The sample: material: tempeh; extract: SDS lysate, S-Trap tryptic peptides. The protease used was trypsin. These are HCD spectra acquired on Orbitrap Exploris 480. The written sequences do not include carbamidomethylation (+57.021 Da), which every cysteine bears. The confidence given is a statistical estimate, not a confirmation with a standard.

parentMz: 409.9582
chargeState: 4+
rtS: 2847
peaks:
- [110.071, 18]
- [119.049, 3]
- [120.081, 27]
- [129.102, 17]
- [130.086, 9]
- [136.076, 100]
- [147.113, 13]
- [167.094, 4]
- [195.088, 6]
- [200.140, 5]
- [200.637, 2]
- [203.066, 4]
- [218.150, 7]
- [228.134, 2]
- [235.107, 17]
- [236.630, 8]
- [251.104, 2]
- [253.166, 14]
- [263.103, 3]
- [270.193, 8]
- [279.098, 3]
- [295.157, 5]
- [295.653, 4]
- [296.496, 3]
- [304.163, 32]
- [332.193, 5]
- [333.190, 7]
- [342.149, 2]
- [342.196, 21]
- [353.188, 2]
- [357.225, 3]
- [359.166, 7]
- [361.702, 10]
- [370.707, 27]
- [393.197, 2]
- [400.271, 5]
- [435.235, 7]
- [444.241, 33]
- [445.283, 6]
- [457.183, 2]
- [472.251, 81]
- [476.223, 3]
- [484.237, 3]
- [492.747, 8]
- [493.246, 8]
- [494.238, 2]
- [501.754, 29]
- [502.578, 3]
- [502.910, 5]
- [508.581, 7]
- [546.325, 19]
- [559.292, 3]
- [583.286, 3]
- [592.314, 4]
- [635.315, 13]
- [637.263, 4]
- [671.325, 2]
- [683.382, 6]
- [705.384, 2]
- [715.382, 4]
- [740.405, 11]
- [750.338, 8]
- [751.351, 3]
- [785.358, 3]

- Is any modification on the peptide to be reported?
  No.

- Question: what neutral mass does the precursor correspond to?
  1635.804 Da, where the mass equals 4 times (m/z − 1.00728).

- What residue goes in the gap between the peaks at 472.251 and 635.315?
  The gap is 163.064, which matches tyrosine (Y), residue mass 163.063.

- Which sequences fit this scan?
  LRSDYDFGHTLNAK (confident, 99%)

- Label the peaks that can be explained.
  147.113 y1+; 218.150 y2+; 332.193 y3+; 546.325 y5+; 683.382 y6+; 342.196 y6++; 740.405 y7+; 370.707 y7++; 444.241 y8++; 296.496 y8+++; 501.754 y9++; 583.286 y10++; 508.581 y13+++; 270.193 b2+; 357.225 b3+; 472.251 b4+; 236.630 b4++; 635.315 b5+; 750.338 b6+; 129.102 y1-H2O+; 130.086 y1-NH3+; 200.140 y2-H2O+; 333.190 y6-H2O++; 361.702 y7-H2O++; 435.235 y8-H2O++; 492.747 y9-H2O++; 253.166 b2-NH3+; 167.094 internal GH-CO; 195.088 internal GH; 203.066 internal SD; 228.134 internal LN; 235.107 internal DF-CO; 251.104 internal DY-CO; 263.103 internal DF; 279.098 internal DY; 359.166 internal RSD; 457.183 internal DFGH; 110.071 imm(H); 120.081 imm(F); 136.076 imm(Y); 493.246 y9-H2O++ iso1